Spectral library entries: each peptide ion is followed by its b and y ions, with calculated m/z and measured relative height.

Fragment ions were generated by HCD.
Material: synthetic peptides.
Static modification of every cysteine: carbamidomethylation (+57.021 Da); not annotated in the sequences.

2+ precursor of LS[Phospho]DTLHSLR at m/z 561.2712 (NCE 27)
mz: 175.119, int: 0.32 "y1"
mz: 256.651, int: 0.18 "y4^2+"
mz: 281.090, int: 0.05 "b2"
mz: 288.203, int: 0.15 "y2"
mz: 313.193, int: 0.11 "y5^2+"
mz: 363.716, int: 0.52 "y6^2+"
mz: 375.235, int: 1.00 "y3"
mz: 421.230, int: 0.29 "y7^2+"
mz: 504.729, int: 0.15 "y8^2+"
mz: 625.378, int: 0.39 "y5"
mz: 726.426, int: 0.46 "y6"
mz: 841.453, int: 0.19 "y7"

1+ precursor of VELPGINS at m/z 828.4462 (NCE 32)
mz: 220.093, int: 0.09 "y2"
mz: 229.118, int: 0.20 "b2"
mz: 333.177, int: 0.03 "y3"
mz: 342.202, int: 0.06 "b3"
mz: 390.198, int: 0.02 "y4"
mz: 487.251, int: 1.00 "y5"
mz: 496.277, int: 0.14 "b5"
mz: 600.335, int: 0.15 "y6"
mz: 609.361, int: 0.04 "b6"

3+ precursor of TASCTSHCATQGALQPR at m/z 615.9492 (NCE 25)
mz: 173.092, int: 0.27 "b2"
mz: 260.124, int: 0.03 "b3"
mz: 272.172, int: 0.13 "y2"
mz: 385.219, int: 0.07 "y7^2+"
mz: 400.230, int: 0.09 "y3"
mz: 435.743, int: 0.05 "y8^2+"
mz: 453.166, int: 0.04 "b8^2+"
mz: 488.684, int: 0.07 "b9^2+"
mz: 513.314, int: 0.16 "y4"
mz: 521.202, int: 0.03 "b5"
mz: 539.208, int: 0.12 "b10^2+"
mz: 551.277, int: 0.02 "y10^2+"
mz: 584.352, int: 0.11 "y5"
mz: 603.237, int: 0.11 "b11^2+"
mz: 619.807, int: 0.03 "y11^2+"
mz: 631.748, int: 0.10 "b12^2+"
mz: 641.373, int: 0.58 "y6"
mz: 663.323, int: 0.06 "y12^2+"
mz: 667.267, int: 0.09 "b13^2+"
mz: 713.846, int: 0.13 "y13^2+"
mz: 723.809, int: 0.02 "b14^2+"
mz: 745.293, int: 0.02 "b7"
mz: 769.432, int: 0.18 "y7"
mz: 787.838, int: 0.04 "b15^2+"
mz: 793.862, int: 0.15 "y14^2+"
mz: 837.378, int: 1.00 "y15^2+"
mz: 870.479, int: 0.07 "y8"
mz: 872.896, int: 0.05 "y16^2+"
mz: 905.324, int: 0.03 "b8"
mz: 941.516, int: 0.02 "y9"
mz: 976.361, int: 0.07 "b9"
mz: 1077.409, int: 0.08 "b10"

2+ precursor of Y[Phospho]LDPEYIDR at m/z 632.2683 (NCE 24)
mz: 175.119, int: 0.04 "y1"
mz: 290.146, int: 0.10 "y2"
mz: 357.121, int: 0.52 "b2"
mz: 396.698, int: 0.16 "y6^2+"
mz: 403.230, int: 0.10 "y3"
mz: 454.211, int: 0.15 "y7^2+"
mz: 472.148, int: 0.14 "b3"
mz: 566.293, int: 0.10 "y4"
mz: 695.336, int: 0.03 "y5"
mz: 698.243, int: 0.03 "b5"
mz: 792.389, int: 1.00 "y6"
mz: 861.307, int: 0.05 "b6"
mz: 907.416, int: 0.50 "y7"
mz: 974.391, int: 0.04 "b7"

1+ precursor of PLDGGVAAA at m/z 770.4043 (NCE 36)
mz: 161.092, int: 0.02 "y2"
mz: 211.144, int: 0.27 "b2"
mz: 232.129, int: 0.03 "y3"
mz: 326.171, int: 1.00 "b3"
mz: 383.193, int: 0.16 "b4"
mz: 440.214, int: 0.45 "b5"
mz: 539.282, int: 0.23 "b6"
mz: 610.320, int: 0.10 "b7"
mz: 681.357, int: 0.02 "b8"